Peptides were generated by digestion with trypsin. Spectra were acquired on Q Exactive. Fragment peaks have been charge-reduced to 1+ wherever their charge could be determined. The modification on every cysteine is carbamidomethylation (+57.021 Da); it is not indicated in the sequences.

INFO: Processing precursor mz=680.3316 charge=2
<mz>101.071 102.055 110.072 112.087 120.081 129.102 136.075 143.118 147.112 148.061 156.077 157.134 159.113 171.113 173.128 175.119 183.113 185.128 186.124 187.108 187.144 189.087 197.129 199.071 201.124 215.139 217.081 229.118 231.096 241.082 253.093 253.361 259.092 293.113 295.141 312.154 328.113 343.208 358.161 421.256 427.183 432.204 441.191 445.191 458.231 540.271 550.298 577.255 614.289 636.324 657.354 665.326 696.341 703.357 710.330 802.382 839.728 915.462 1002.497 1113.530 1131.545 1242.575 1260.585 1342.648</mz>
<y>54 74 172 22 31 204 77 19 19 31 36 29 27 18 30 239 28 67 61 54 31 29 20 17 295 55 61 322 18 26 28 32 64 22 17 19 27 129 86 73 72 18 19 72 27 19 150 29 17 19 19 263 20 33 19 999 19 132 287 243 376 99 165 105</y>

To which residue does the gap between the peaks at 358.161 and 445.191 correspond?
They sit 87.030 apart, and that matches serine (S) (residue mass 87.032).

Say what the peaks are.
102.06 Imm-E
110.07 Imm-H
112.09 Imm-R-NH3
120.08 Imm-F
175.12 y1
189.09 internal ES-CO
199.07 internal ES-H2O
201.12 a2
217.08 internal ES
229.12 b2
231.10 internal EE-CO
241.08 internal EE-H2O
253.09 internal HD
259.09 internal EE
358.16 b3
421.26 y3
427.18 b4-H2O
445.19 b4
540.27 b5-H2O
550.30 y4
665.33 y5
802.38 y6
915.46 y7
1002.50 y8
1113.53 y9-H2O
1131.55 y9
1242.58 y10-H2O
1260.59 y10

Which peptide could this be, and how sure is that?
VEESIHDEFVR
Assignment confidence: near certain, 99%
Not ruled out: none in contention